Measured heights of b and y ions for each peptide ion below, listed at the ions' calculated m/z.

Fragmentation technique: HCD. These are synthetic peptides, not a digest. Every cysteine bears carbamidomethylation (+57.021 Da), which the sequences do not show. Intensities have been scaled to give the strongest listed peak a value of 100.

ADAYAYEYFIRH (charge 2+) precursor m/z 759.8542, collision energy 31
156.077 35 y1
187.071 33 b2
258.108 100 b3
312.178 32 y2
421.172 40 b4
425.262 17 y3
432.722 2 y6^2
492.209 23 b5
514.253 9 y7^2
549.772 12 y8^2
572.330 32 y4
631.304 14 y9^2
655.272 5 b6
666.822 9 y10^2
724.336 4 y11^2
735.394 56 y5
784.315 4 b7
864.436 60 y6
947.378 2 b8
1027.500 94 y7
1094.447 1 b9
1098.537 83 y8
1261.600 14 y9
1332.637 5 y10
1363.632 6 b11

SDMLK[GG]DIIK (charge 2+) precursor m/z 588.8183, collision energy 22
147.113 46 y1
203.066 18 b2
260.197 20 y2
334.107 49 b3
447.191 21 b4
487.789 100 y7^2
488.308 80 y4
545.302 16 y8^2
689.329 21 b5
730.446 92 y5
843.530 69 y6
917.440 22 b7
974.570 30 y7
1030.524 48 b8

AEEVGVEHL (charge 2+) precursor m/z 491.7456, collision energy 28
132.102 2 y1
201.087 97 b2
269.161 34 y2
277.650 2 y5^2
327.184 4 y6^2
330.130 48 b3
398.203 28 y3
429.198 5 b4
486.219 1 b5
497.272 9 y4
554.293 100 y5
653.362 54 y6
782.404 69 y7
911.447 4 y8

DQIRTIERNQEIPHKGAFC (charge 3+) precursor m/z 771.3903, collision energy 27
179.048 43 y1
244.093 9 b2
326.117 33 y2
408.695 2 y7^2
454.175 7 y4
506.780 9 b8^2
563.802 9 b9^2
582.270 43 y5
614.326 4 b5
627.831 7 b10^2
692.352 59 b11^2
719.329 7 y6
728.859 9 y12^2
748.894 96 b12^2
797.421 9 b13^2
816.382 46 y7
856.452 7 b7
865.950 100 b14^2
900.446 4 y15^2
929.466 9 y8
929.998 59 b15^2
958.508 9 b16^2
994.027 20 b17^2
1067.561 9 b18^2

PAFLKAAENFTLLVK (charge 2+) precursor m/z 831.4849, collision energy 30
147.113 43 y1
169.097 38 b2
246.181 25 y2
316.166 100 b3
359.265 27 y3
429.250 39 b4
472.349 10 y4
557.345 18 b5
573.397 10 y5
595.814 29 b11^2
617.364 11 y11^2
628.382 24 b6
652.356 27 b12^2
673.906 5 y12^2
699.419 12 b7
708.898 10 b13^2
747.440 33 y13^2
782.958 12 y14^2
828.461 11 b8
834.508 15 y7
963.551 18 y8
1034.588 45 y9
1089.573 5 b10
1105.625 96 y10
1190.620 10 b11
1233.720 55 y11
1303.704 17 b12
1346.804 14 y12
1416.789 11 b13

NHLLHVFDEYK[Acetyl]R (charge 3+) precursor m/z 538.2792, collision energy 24
175.119 5 y1
252.109 34 b2
308.172 76 b5^2
345.224 5 y2
357.706 65 b6^2
365.193 11 b3
376.682 1 y5^2
431.240 20 b7^2
450.217 13 y6^2
478.277 12 b4
488.754 23 b8^2
499.751 16 y7^2
508.288 16 y3
553.275 11 b9^2
568.280 20 y8^2
615.336 55 b5
624.822 20 y9^2
634.807 1 b10^2
637.330 26 y4
681.364 72 y10^2
714.405 10 b6
719.859 3 b11^2
749.894 5 y11^2
752.357 72 y5
899.426 100 y6
998.494 17 y7

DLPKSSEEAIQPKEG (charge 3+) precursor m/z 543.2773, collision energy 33
205.082 2 y2
215.618 2 y4^2
229.118 24 b2
279.648 1 y5^2
326.171 2 b3
333.177 20 y3
430.230 100 y4
443.711 3 b8^2
479.230 2 b9^2
558.288 17 y5
651.830 2 y12^2
671.372 9 y6
700.357 14 y13^2
742.409 6 y7
757.373 5 b7
871.452 2 y8
886.415 10 b8
957.452 12 b9
1070.536 2 b10
1174.559 2 y11

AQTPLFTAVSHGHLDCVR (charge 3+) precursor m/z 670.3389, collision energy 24
200.103 24 b2
301.151 15 b3
434.218 2 y3
625.807 2 y11^2
676.330 7 y12^2
749.865 12 y13^2
806.407 6 y14^2
854.933 100 y15^2
856.409 2 y7
905.457 58 y16^2
1080.500 1 y9

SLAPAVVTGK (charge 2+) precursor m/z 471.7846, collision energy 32
147.113 2 y1
201.123 100 b2
204.134 5 y2
272.160 15 b3
305.182 20 y3
336.208 92 y7^2
369.213 2 b4
371.727 11 y8^2
404.250 20 y4
503.319 17 y5
539.319 2 b6
574.356 25 y6
671.409 88 y7
742.446 48 y8

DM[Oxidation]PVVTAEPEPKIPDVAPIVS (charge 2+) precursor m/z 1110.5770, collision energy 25
205.118 7 y2
263.070 21 b2
415.255 100 y4
459.191 60 b4
486.292 17 y5
558.259 45 b5
659.307 16 b6
730.344 12 b7
797.440 18 y8
859.387 50 b8
903.453 24 b17^2
951.979 15 b18^2
979.546 17 y19^2
1008.522 19 b19^2
1058.056 19 b20^2
1135.672 10 y11
1361.767 47 y13
1423.714 10 b13
1490.810 6 y14

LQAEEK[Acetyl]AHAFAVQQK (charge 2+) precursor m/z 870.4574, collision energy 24
242.150 31 b2
275.171 18 y2
313.187 10 b3
403.230 44 y3
502.298 33 y4
573.336 16 y5
714.367 13 y12^2
720.404 18 y6
741.378 14 b6
749.886 100 y13^2
791.441 32 y7
797.405 13 b14^2
812.415 32 b7
928.500 41 y8
949.474 12 b8
999.537 47 y9
1020.511 18 b9
1167.579 17 b10
1298.685 18 y11
1337.685 76 b12
1465.743 41 b13
1498.765 28 y13

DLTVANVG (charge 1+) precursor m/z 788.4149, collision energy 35
175.108 9 y2
229.118 62 b2
289.151 6 y3
330.166 100 b3
429.234 23 b4
500.271 19 b5
614.314 11 b6
713.383 21 b7

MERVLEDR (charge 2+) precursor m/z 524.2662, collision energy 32
175.119 100 y1
261.090 11 b2
290.146 75 y2
394.225 33 y6^2
417.191 11 b3
419.188 8 y3
516.260 18 b4
532.273 15 y4
629.344 9 b5
631.341 22 y5
758.387 57 b6
873.413 70 b7

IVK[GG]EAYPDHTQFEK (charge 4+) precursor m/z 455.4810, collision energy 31
147.113 20 y1
213.160 15 b2
228.152 2 b3^2
276.155 5 y2
328.192 2 b5^2
334.494 9 y8^3
395.198 24 y6^2
423.224 8 y3
452.712 9 y7^2
455.298 2 b3
501.238 100 y8^2
536.255 9 y12^3
551.282 6 y4
569.278 6 y13^3
582.770 16 y9^2
618.288 6 y10^2
652.330 14 y5
655.377 7 b5
682.810 6 y11^2
789.389 8 y6
853.413 8 y13^2
904.416 7 y7
1001.469 11 y8
1164.532 1 y9